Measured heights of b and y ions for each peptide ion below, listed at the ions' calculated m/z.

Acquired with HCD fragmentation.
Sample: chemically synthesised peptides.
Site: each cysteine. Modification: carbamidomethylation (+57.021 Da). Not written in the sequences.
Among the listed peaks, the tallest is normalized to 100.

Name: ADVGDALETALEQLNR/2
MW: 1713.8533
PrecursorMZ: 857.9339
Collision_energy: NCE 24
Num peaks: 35
175.119 9 y1+
187.071 4 b2+
286.140 9 b3+
289.162 28 y2+
343.161 11 b4+
402.246 21 y3+
458.188 24 b5+
529.225 39 b6+
530.305 39 y4+
537.283 1 y9++
593.825 1 y10++
629.344 1 y11++
642.309 46 b7+
659.347 51 y5+
686.857 1 y12++
715.368 6 y13++
764.902 17 y14++
771.352 30 b8+
772.431 53 y6+
822.415 1 y15++
843.468 52 y7+
872.400 15 b9+
943.437 13 b10+
944.516 88 y8+
1056.521 14 b11+
1073.559 100 y9+
1185.563 7 b12+
1186.643 54 y10+
1257.680 22 y11+
1313.622 5 b13+
1372.707 11 y12+
1426.706 4 b14+
1429.728 16 y13+
1528.797 1 y14+
1540.749 1 b15+

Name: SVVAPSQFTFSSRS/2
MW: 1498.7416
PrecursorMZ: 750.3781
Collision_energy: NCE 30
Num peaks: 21
187.108 60 b2+
262.151 2 y2+
286.176 78 b3+
349.183 3 y3+
357.213 15 b4+
436.215 8 y4+
454.266 1 b5+
480.233 1 y8++
523.749 1 y9++
572.275 56 y10++
583.283 9 y5+
607.794 22 y11++
657.328 1 y12++
684.331 15 y6+
831.400 18 y7+
917.473 1 b9+
959.458 8 y8+
1046.490 13 y9+
1143.543 100 y10+
1214.580 26 y11+
1313.648 9 y12+

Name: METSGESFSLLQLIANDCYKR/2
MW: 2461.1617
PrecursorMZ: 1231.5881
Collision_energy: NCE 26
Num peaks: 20
175.119 23 y1+
626.308 31 y4+
635.234 7 b6+
741.335 15 y5+
855.378 31 y6+
869.335 7 b8+
914.475 16 y15++
926.415 100 y7+
1007.507 12 y17++
1039.499 54 y8+
1051.023 11 y18++
1069.451 5 b10+
1101.547 54 y19++
1152.583 43 y9+
1280.642 51 y10+
1393.726 32 y11+
1423.677 16 b13+
1506.810 6 y12+
1593.842 14 y13+
1740.910 4 y14+

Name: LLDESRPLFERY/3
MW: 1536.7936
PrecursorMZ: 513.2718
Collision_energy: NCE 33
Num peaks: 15
182.081 1 y1+
227.175 3 b2+
338.182 2 y2+
342.202 1 b3+
412.719 1 y6++
467.225 1 y3+
490.769 1 y7++
534.285 19 y8++
598.807 22 y9++
614.293 2 y4+
656.320 100 y10++
712.862 46 y11++
727.377 1 y5+
811.431 1 b7+
824.430 9 y6+

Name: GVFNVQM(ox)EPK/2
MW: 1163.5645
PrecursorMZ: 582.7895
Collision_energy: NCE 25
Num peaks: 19
147.113 3 y1+
157.097 18 b2+
244.166 26 y2+
304.166 13 b3+
374.189 3 y6++
418.208 9 b4+
431.210 6 y7++
504.745 100 y8++
517.277 13 b5+
520.244 22 y4+
554.279 3 y9++
645.336 1 b6+
648.302 66 y5+
747.371 44 y6+
792.371 2 b7+
861.413 57 y7+
921.413 4 b8+
1008.482 38 y8+
1018.466 1 b9+

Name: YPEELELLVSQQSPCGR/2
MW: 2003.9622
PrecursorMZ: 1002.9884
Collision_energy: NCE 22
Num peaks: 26
175.119 3 y1+
232.140 5 y2+
261.123 3 b2+
390.166 4 b3+
489.224 56 y4+
519.209 8 b4+
576.256 36 y5+
632.293 12 b5+
704.314 21 y6+
761.335 20 b6+
832.373 27 y7+
872.930 3 y15++
874.419 27 b7+
919.405 100 y8+
987.503 41 b8+
1018.473 58 y9+
1086.572 48 b9+
1131.557 30 y10+
1173.604 6 b10+
1244.642 17 y11+
1301.662 5 b11+
1373.684 15 y12+
1429.721 15 b12+
1486.768 5 y13+
1516.753 16 b13+
1615.811 2 y14+

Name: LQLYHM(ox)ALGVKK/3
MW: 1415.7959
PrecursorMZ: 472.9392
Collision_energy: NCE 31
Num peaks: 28
147.113 34 y1+
242.150 62 b2+
272.694 1 y5++
275.208 24 y2+
328.182 2 b5++
355.234 5 b3+
374.276 2 y3+
381.731 4 y7++
401.699 2 b6++
431.298 21 y4+
437.218 2 b7++
450.260 55 y8++
518.297 2 b4+
531.792 42 y9++
544.382 11 y5+
571.805 1 b10++
588.334 100 y10++
615.419 21 y6+
635.852 2 b11++
652.363 23 y11++
655.356 2 b5+
762.454 21 y7+
802.392 5 b6+
873.429 6 b7+
899.513 12 y8+
1043.534 2 b9+
1062.576 5 y9+
1142.603 2 b10+

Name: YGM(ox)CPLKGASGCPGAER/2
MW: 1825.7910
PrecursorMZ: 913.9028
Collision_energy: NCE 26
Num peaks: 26
175.119 16 y1+
368.127 8 b3+
528.158 16 b4+
529.273 21 y5+
545.259 3 y11++
625.211 4 b5+
650.327 14 y13++
689.304 4 y6+
730.343 19 y14++
738.295 14 b6+
746.325 13 y7+
803.860 15 y15++
832.371 8 y16++
833.357 24 y8+
866.390 18 b7+
904.394 15 y9+
923.411 3 b8+
961.416 100 y10+
994.448 6 b9+
1081.480 5 b10+
1089.511 20 y11+
1202.595 4 y12+
1298.533 8 b12+
1299.647 34 y13+
1459.678 3 y14+
1652.687 4 b16+

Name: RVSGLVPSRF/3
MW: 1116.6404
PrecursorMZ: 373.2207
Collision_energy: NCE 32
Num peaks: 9
253.640 19 y4++
256.177 1 b2+
322.187 3 y2+
400.230 40 b4+
409.219 26 y3+
506.272 100 y4+
513.314 90 b5+
605.341 2 y5+
612.383 5 b6+

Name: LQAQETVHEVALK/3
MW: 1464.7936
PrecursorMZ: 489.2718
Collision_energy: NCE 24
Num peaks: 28
147.113 4 y1+
242.150 25 b2+
260.197 2 y2+
313.187 2 b3+
331.234 2 y3+
348.706 3 y6++
398.240 1 y7++
430.302 1 y4+
441.246 1 b4+
448.764 2 y8++
454.235 1 b8++
513.285 5 y9++
518.757 1 b9++
559.345 2 y5+
570.288 1 b5+
577.314 6 y10++
612.833 100 y11++
660.351 1 b12++
671.336 1 b6+
676.862 12 y12++
696.404 5 y6+
770.404 1 b7+
795.472 1 y7+
896.520 2 y8+
1025.563 4 y9+
1153.621 1 y10+
1206.611 1 b11+
1224.658 1 y11+

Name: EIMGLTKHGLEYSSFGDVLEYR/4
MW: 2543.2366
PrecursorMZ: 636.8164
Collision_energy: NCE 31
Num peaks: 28
175.119 9 y1+
243.134 25 b2+
290.658 10 y4++
338.182 34 y2+
340.192 4 y5++
374.174 2 b3+
431.196 3 b4+
467.225 56 y3+
484.255 2 b9++
499.751 1 y8++
540.797 1 b10++
544.280 4 b5+
565.280 1 b15+++
580.309 100 y4+
605.318 4 b11++
645.328 1 b6+
679.377 19 y5+
686.850 4 b12++
730.366 4 b13++
773.882 8 b14++
794.404 13 y6+
851.426 24 y7+
875.927 3 b16++
933.441 34 b17++
982.975 2 b18++
998.494 3 y8+
1080.587 1 b10+
1209.630 1 b11+

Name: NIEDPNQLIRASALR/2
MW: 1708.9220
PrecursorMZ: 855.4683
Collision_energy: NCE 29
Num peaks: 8
175.119 4 y1+
228.134 2 b2+
357.177 1 b3+
472.204 1 b4+
517.309 1 y5+
619.870 100 y11++
677.383 7 y12++
798.447 1 y14++

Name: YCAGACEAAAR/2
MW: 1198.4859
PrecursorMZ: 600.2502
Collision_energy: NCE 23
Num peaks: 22
175.119 3 y1+
246.156 3 y2+
317.193 4 y3+
324.101 57 b2+
388.230 4 y4+
395.138 16 b3+
403.185 1 y8++
438.703 3 y9++
452.160 4 b4+
517.273 5 y5+
518.719 27 y10++
523.197 6 b5+
677.304 20 y6+
683.228 2 b6+
748.341 9 y7+
805.362 45 y8+
812.270 2 b7+
876.399 100 y9+
883.307 1 b8+
954.344 2 b9+
1025.381 1 b10+
1036.430 3 y10+

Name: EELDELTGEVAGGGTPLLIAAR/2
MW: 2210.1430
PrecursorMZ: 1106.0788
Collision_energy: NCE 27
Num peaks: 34
175.119 10 y1+
246.156 11 y2+
259.092 11 b2+
317.193 46 y3+
372.177 7 b3+
430.277 22 y4+
487.203 12 b4+
543.361 11 y5+
616.246 22 b5+
656.445 1 y6+
729.330 18 b6+
741.917 1 y16++
753.498 39 y7+
798.459 1 y17++
830.378 12 b7+
854.546 8 y8+
887.399 7 b8+
911.567 16 y9+
968.589 25 y10+
1016.442 20 b9+
1025.610 87 y11+
1096.647 100 y12+
1115.510 12 b10+
1186.547 6 b11+
1195.716 44 y13+
1243.569 2 b12+
1324.758 13 y14+
1357.612 1 b14+
1381.780 44 y15+
1458.659 3 b15+
1482.828 38 y16+
1595.911 8 y17+
1724.954 1 y18+
1839.981 1 y19+